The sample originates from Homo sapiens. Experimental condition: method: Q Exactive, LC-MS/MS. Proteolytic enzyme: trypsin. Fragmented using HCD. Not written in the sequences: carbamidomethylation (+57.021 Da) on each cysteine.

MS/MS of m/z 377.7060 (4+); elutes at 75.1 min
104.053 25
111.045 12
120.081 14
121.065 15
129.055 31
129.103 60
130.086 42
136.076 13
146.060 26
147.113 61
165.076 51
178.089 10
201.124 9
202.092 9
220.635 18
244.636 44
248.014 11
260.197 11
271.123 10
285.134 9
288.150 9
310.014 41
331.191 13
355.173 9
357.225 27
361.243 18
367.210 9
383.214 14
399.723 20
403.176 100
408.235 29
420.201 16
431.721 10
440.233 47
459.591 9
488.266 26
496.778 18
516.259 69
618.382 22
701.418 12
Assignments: 147.113 y1+ +K; 260.197 y2+ +L; 361.243 y3+ +T; 618.382 y5+ +EK; 383.214 y6++ +M(ox); 440.233 y7++ +N; 496.778 y8++ +L; 459.591 y11+++ +RDI; 288.150 b2+ +MR; 403.176 b3+ +D; 202.092 b3++; 516.259 b4+ +I; 129.103 y1-H2O+; 130.086 y1-NH3+; 701.418 y6-CH4SO+; 408.235 y7-CH4SO++; 431.721 y7-NH3++; 488.266 y8-NH3++; 271.123 b2-NH3+; 104.053 immonium M
Possible peptides:
1. MRDILNM(ox)EKTLK: almost certain, 99%
Formula: C63H114N18O20S2 | Monoisotopic mass: 1506.7898 Da | Mass error: +3.4 ppm | Explained intensity: 60% | Bonds covered: 10 of 11 | Organism: Homo sapiens | Observed mass: 1506.795 Da